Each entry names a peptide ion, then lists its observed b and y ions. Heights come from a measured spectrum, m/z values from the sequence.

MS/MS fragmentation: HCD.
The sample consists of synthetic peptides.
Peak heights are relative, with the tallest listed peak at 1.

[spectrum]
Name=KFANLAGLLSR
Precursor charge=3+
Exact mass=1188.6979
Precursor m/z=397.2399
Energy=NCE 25
m/e | int | Ion
175.119 | 0.049 | y1
188.121 | 0.017 | y3^2
244.663 | 0.027 | y4^2
262.151 | 0.142 | y2
287.671 | 0.017 | b5^2
323.190 | 0.032 | b6^2
347.208 | 0.006 | b3
351.700 | 0.006 | b7^2
375.235 | 0.415 | y3
461.251 | 0.216 | b4
488.319 | 0.086 | y4
545.341 | 1.000 | y5
574.335 | 0.493 | b5
616.378 | 0.125 | y6
645.372 | 0.042 | b6
702.393 | 0.146 | b7
815.477 | 0.031 | b8

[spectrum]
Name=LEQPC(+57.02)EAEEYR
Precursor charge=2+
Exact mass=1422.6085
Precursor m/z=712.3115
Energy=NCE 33
m/e | int | Ion
175.119 | 0.207 | y1
243.134 | 0.280 | b2
338.182 | 0.179 | y2
371.193 | 0.087 | b3
467.225 | 0.095 | y3
478.693 | 0.027 | y7^2
527.219 | 0.319 | y8^2
596.267 | 0.109 | y4
667.305 | 0.198 | y5
796.347 | 0.137 | y6
956.378 | 0.151 | y7
1053.431 | 1.000 | y8
1181.489 | 0.070 | y9

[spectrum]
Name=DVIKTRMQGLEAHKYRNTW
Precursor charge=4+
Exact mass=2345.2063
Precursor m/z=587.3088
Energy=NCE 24
m/e | int | Ion
205.097 | 0.113 | y1
215.103 | 0.149 | b2
434.227 | 0.173 | y6^2
493.929 | 0.080 | b13^3
536.628 | 0.343 | b14^3
538.275 | 0.295 | y8^2
630.985 | 0.343 | y15^3
636.342 | 0.222 | b11^2
671.861 | 0.074 | b12^2
673.683 | 0.462 | y16^3
711.378 | 1.000 | y17^3
714.713 | 0.149 | b18^3
739.352 | 0.127 | y5
740.390 | 0.138 | b13^2
867.447 | 0.073 | y6

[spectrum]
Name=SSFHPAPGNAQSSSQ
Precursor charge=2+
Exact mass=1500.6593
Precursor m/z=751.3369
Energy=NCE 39
m/e | int | Ion
147.076 | 1.000 | y1
175.071 | 0.094 | b2
234.108 | 0.762 | y2
321.140 | 0.050 | y3
362.674 | 0.013 | b7^2
391.185 | 0.011 | b8^2
408.173 | 0.044 | y4
448.206 | 0.114 | b9^2
459.199 | 0.683 | b4
483.725 | 0.131 | b10^2
536.231 | 0.013 | y5
547.754 | 0.009 | b11^2
556.251 | 0.182 | b5
591.270 | 0.023 | b12^2
627.289 | 0.554 | b6
724.341 | 0.017 | b7
781.363 | 0.089 | b8
875.385 | 0.026 | y9
895.406 | 0.263 | b9
966.443 | 0.184 | b10
1094.501 | 0.074 | b11
1181.533 | 0.018 | b12
1268.565 | 0.007 | b13
1327.603 | 0.006 | y13

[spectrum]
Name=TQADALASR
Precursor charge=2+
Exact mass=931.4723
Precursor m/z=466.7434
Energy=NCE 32
m/e | int | Ion
175.119 | 0.092 | y1
230.114 | 0.533 | b2
262.151 | 0.056 | y2
301.151 | 0.067 | b3
333.188 | 0.156 | y3
416.220 | 0.015 | y8^2
446.272 | 0.132 | y4
517.309 | 0.291 | y5
632.336 | 0.308 | y6
703.373 | 1.000 | y7
831.432 | 0.016 | y8

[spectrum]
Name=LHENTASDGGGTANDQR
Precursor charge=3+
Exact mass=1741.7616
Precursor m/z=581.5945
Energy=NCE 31
m/e | int | Ion
175.119 | 0.122 | y1
251.150 | 0.322 | b2
266.627 | 0.022 | y4^2
298.145 | 0.071 | b5^2
302.146 | 0.087 | y5^2
303.178 | 0.751 | y2
333.664 | 0.098 | b6^2
352.670 | 0.137 | y6^2
377.180 | 0.062 | b7^2
380.193 | 0.154 | b3
381.180 | 0.053 | y7^2
409.691 | 0.027 | y8^2
418.204 | 0.176 | y3
434.693 | 0.083 | b8^2
438.202 | 0.056 | y9^2
463.204 | 0.096 | b9^2
491.715 | 0.091 | b10^2
494.236 | 0.094 | b4
495.715 | 0.024 | y10^2
520.226 | 0.048 | b11^2
532.247 | 0.801 | y4
539.231 | 0.053 | y11^2
570.749 | 0.064 | b12^2
574.750 | 0.024 | y12^2
595.283 | 0.361 | b5
603.284 | 1.000 | y5
666.321 | 0.425 | b6
704.332 | 0.410 | y6
753.353 | 0.345 | b7
761.354 | 0.319 | y7
818.375 | 0.267 | y8
868.380 | 0.224 | b8
875.397 | 0.227 | y9
925.401 | 0.135 | b9
982.422 | 0.119 | b10
990.424 | 0.112 | y10
1039.444 | 0.144 | b11
1077.456 | 0.100 | y11
1140.492 | 0.030 | b12

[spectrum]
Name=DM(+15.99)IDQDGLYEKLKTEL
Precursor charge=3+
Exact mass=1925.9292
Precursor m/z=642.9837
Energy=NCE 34
m/e | int | Ion
132.102 | 0.116 | y1
263.070 | 1.000 | b2
362.192 | 0.080 | y3
366.237 | 0.024 | y6^2
376.154 | 0.053 | b3
430.758 | 0.014 | y7^2
490.287 | 0.242 | y4
491.181 | 0.024 | b4
512.290 | 0.140 | y8^2
568.832 | 0.021 | y9^2
597.342 | 0.101 | y10^2
603.371 | 0.144 | y5
654.856 | 0.076 | y11^2
718.885 | 0.084 | y12^2
731.466 | 0.178 | y6
776.399 | 0.221 | y13^2
791.288 | 0.023 | b7
832.941 | 0.114 | y14^2
860.509 | 0.172 | y7
1023.572 | 0.232 | y8
1136.656 | 0.022 | y9
1193.678 | 0.058 | y10
1308.705 | 0.040 | y11

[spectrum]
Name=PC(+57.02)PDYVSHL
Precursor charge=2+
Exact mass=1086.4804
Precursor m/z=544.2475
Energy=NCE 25
m/e | int | Ion
258.091 | 0.804 | b2
269.161 | 0.077 | y2
356.193 | 0.095 | y3
415.706 | 0.038 | y7^2
455.261 | 0.023 | y4
470.170 | 0.023 | b4
478.700 | 0.099 | b8^2
495.721 | 0.162 | y8^2
618.325 | 0.055 | y5
633.234 | 0.010 | b5
732.302 | 0.026 | b6
733.352 | 0.022 | y6
819.334 | 0.044 | b7
830.404 | 1.000 | y7
956.393 | 0.002 | b8
990.435 | 0.057 | y8

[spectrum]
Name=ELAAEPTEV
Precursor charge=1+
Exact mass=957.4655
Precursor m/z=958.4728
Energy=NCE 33
m/e | int | Ion
118.086 | 0.007 | y1
243.134 | 0.168 | b2
247.129 | 0.133 | y2
314.171 | 0.261 | b3
348.177 | 0.177 | y3
385.208 | 0.138 | b4
445.229 | 1.000 | y4
514.251 | 0.050 | b5
574.272 | 0.031 | y5
611.304 | 0.006 | b6
712.351 | 0.013 | b7
841.394 | 0.005 | b8

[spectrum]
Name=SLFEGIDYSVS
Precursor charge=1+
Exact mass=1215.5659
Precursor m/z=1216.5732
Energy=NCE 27
m/e | int | Ion
201.123 | 0.200 | b2
205.118 | 0.037 | y2
292.150 | 0.060 | y3
348.192 | 0.362 | b3
455.214 | 0.063 | y4
477.234 | 0.476 | b4
534.256 | 1.000 | b5
647.340 | 0.829 | b6
740.346 | 0.121 | y7
762.367 | 0.931 | b7
869.389 | 0.145 | y8
925.430 | 0.507 | b8
1012.462 | 0.329 | b9
1016.457 | 0.139 | y9
1111.531 | 0.128 | b10

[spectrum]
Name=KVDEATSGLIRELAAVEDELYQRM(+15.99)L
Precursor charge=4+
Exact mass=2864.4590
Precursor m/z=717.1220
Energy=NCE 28
m/e | int | Ion
132.102 | 0.073 | y1
228.171 | 0.020 | b2
279.137 | 0.075 | y2
282.152 | 0.024 | y4^2
343.198 | 0.031 | b3
363.684 | 0.178 | y5^2
420.226 | 0.095 | y6^2
435.238 | 0.315 | y3
472.240 | 0.012 | b4
495.275 | 0.030 | b14^3
518.954 | 0.025 | b15^3
543.277 | 0.016 | b5
551.977 | 0.029 | b16^3
563.297 | 0.508 | y4
644.325 | 0.019 | b6
650.349 | 0.035 | b12^2
706.891 | 0.114 | b13^2
726.360 | 0.908 | y5
727.353 | 0.396 | y12^2
731.357 | 0.012 | b7
742.409 | 0.376 | b14^2
777.928 | 1.000 | b15^2
788.378 | 0.014 | b8
827.462 | 0.647 | b16^2
839.444 | 0.250 | y6
863.117 | 0.116 | b23^3
891.983 | 0.229 | b17^2
901.463 | 0.019 | b9
912.129 | 0.028 | b24^3
913.129 | 0.025 | y24^3
949.497 | 0.352 | b18^2
968.487 | 0.075 | y7
1014.018 | 0.591 | b19^2
1070.560 | 0.139 | b20^2
1083.514 | 0.085 | y8
1212.557 | 0.027 | y9

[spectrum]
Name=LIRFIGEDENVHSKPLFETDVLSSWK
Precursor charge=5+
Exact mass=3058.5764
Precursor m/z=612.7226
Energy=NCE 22
m/e | int | Ion
147.113 | 0.034 | y1
192.142 | 0.007 | b3^2
227.175 | 0.089 | b2
254.132 | 0.088 | y4^2
265.676 | 0.031 | b4^2
310.674 | 0.244 | y5^2
322.218 | 0.133 | b5^2
333.192 | 0.042 | y2
350.729 | 0.030 | b6^2
360.208 | 0.042 | y6^2
383.277 | 0.013 | b3
415.250 | 0.046 | b7^2
417.721 | 0.014 | y7^2
420.224 | 0.129 | y3
468.245 | 0.049 | y8^2
472.764 | 0.016 | b8^2
475.249 | 0.012 | b12^3
507.256 | 1.000 | y4
530.345 | 0.108 | b4
537.285 | 0.013 | b9^2
579.309 | 0.008 | b15^3
591.977 | 0.029 | y15^3
594.306 | 0.036 | b10^2
617.004 | 0.009 | b16^3
620.340 | 0.473 | y5
643.429 | 0.089 | b5
663.014 | 0.014 | y17^3
666.027 | 0.022 | b17^3
700.450 | 0.020 | b6
706.029 | 0.045 | y18^3
712.370 | 0.021 | b12^2
719.409 | 0.071 | y6
742.723 | 0.027 | b19^3
744.371 | 0.122 | y19^3
781.066 | 0.663 | b20^3
787.385 | 0.080 | y20^3
806.392 | 0.469 | y21^3
814.088 | 0.535 | b21^3
819.934 | 0.022 | b14^2
834.436 | 0.074 | y7
851.783 | 0.027 | b22^3
887.462 | 0.024 | y15^2
935.483 | 0.038 | y8
1064.526 | 0.015 | y9
1171.095 | 0.009 | b20^2

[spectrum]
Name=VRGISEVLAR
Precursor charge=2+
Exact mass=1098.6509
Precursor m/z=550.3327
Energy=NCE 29
m/e | int | Ion
175.119 | 0.916 | y1
246.156 | 0.040 | y2
256.177 | 0.285 | b2
359.240 | 0.050 | y3
371.216 | 0.052 | b7^2
458.309 | 0.327 | y4
500.799 | 0.076 | y9^2
587.351 | 0.045 | y5
642.357 | 0.330 | b6
674.383 | 0.331 | y6
741.425 | 0.435 | b7
787.467 | 0.130 | y7
844.489 | 1.000 | y8
854.509 | 0.258 | b8
925.547 | 0.437 | b9